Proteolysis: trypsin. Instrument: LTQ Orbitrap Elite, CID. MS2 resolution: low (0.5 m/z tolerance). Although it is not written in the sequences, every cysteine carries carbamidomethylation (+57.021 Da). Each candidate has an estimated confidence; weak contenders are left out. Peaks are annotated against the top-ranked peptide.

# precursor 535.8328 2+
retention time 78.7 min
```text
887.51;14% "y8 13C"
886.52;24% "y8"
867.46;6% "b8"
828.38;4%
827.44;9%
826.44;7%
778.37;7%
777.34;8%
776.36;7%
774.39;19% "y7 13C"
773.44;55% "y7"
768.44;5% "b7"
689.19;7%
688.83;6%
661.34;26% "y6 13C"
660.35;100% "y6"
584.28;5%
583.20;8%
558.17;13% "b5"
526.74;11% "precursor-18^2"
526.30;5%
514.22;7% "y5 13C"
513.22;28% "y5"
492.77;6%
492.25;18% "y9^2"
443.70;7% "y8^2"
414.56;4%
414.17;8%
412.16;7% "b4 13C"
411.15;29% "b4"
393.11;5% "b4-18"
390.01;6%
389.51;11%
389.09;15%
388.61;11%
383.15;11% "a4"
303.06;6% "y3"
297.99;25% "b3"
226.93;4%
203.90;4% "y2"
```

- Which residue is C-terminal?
  K, lysine.

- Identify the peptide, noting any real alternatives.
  {"SPILFPIVGK": 0.99}

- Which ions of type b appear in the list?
  b3, b4, b5, b7 and b8.

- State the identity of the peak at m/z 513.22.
  Peak at m/z 513.22, assigned y5: the last 5 residues (PIVGK), charge 1+.

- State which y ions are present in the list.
  y2, y3, y5, y6, y7, y8 and y9.

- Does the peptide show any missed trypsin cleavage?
  It has none.